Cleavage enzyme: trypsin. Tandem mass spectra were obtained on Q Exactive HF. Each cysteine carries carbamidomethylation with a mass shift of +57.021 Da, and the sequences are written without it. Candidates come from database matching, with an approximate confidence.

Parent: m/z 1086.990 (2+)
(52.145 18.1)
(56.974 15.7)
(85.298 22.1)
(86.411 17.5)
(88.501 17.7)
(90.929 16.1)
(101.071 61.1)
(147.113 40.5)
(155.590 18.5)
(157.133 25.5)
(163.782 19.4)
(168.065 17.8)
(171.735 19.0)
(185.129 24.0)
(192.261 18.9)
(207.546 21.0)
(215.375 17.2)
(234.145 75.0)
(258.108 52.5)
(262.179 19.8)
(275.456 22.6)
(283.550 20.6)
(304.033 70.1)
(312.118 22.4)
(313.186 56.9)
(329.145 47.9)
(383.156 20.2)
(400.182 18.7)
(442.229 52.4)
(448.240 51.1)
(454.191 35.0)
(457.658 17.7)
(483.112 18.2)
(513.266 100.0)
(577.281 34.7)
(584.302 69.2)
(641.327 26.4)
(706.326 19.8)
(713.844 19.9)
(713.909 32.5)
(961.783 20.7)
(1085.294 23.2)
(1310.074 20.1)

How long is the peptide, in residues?
Peptide length = 19 residues.

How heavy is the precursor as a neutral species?
(m/z − 1.00728) × 2 = 2171.965 Da.

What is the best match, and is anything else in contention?
ALQEAAGFQQYEMEEDVSK
Reliability: 0.99
Other possibilities: none in contention

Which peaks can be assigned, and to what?
y1 = 147.11; y2 = 234.15; y4 = 448.24; y5 = 577.28; y6 = 706.33; b2 = 185.13; b3 = 313.19; b4 = 442.23; b5 = 513.27; b6 = 584.30; b7 = 641.33; a2 = 157.13; int QE = 258.11; int QEA = 329.15; int QEAA = 400.18; Imm-Q = 101.07

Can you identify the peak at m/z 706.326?
m/z 706.326 is y6: the last 6 residues (EEDVSK), charge 1+.

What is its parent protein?
ATP synthase subunit gamma (CNAG_02485, J9VRV1), residues 200 to 218.